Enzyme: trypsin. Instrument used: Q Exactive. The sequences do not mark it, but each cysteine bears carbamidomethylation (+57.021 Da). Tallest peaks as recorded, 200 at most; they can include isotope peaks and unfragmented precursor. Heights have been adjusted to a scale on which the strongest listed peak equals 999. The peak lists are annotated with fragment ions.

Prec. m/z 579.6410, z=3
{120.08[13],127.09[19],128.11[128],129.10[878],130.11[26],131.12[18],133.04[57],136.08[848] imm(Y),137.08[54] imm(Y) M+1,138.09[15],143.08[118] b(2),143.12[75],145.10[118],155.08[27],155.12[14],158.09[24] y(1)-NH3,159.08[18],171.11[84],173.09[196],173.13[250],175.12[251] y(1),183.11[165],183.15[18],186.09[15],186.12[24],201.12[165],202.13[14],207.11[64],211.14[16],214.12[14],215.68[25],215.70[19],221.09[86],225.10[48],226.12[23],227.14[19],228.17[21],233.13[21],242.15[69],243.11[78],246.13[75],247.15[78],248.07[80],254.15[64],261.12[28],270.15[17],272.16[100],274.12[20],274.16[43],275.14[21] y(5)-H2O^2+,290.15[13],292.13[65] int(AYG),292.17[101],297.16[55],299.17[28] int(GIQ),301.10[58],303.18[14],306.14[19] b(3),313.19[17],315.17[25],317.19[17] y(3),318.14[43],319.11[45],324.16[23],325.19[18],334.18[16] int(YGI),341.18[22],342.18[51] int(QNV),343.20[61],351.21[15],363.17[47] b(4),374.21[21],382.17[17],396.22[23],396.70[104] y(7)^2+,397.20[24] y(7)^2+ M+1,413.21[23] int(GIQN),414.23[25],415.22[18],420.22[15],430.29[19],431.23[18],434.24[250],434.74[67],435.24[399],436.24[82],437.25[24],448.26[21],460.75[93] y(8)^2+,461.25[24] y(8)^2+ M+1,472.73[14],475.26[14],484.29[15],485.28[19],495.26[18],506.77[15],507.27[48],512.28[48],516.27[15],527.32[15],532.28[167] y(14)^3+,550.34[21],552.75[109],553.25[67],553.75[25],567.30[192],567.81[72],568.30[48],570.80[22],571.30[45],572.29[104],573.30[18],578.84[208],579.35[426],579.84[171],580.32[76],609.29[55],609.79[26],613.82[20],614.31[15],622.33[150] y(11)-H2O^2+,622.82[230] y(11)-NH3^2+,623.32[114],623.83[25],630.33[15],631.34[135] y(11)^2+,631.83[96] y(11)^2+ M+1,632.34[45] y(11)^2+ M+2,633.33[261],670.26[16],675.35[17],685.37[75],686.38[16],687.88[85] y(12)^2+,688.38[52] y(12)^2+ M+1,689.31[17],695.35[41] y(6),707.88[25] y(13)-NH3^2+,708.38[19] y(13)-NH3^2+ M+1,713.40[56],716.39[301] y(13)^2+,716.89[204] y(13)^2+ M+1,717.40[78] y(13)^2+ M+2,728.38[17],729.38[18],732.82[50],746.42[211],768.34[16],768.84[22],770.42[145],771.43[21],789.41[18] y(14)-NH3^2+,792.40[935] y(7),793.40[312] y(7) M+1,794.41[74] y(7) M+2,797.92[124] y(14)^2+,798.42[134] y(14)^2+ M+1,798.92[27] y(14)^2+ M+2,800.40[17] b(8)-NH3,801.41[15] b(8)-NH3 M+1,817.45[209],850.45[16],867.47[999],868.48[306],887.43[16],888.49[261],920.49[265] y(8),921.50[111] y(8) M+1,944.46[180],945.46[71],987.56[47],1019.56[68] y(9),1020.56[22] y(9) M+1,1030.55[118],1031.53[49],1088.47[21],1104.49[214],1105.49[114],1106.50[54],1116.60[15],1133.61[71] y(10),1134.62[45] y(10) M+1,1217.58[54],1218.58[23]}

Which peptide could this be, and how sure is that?
AAYGIQNVKPQSYAAR, probability 99%
Looks chimeric with: VTASCICGSDLHPYR [z=3] - b(2) 201.12, b(3) 272.16, y(3) 435.24, y(4) 572.29, y(5) 685.37, y(8) 944.46, y(9) 1104.49, y(10) 1217.58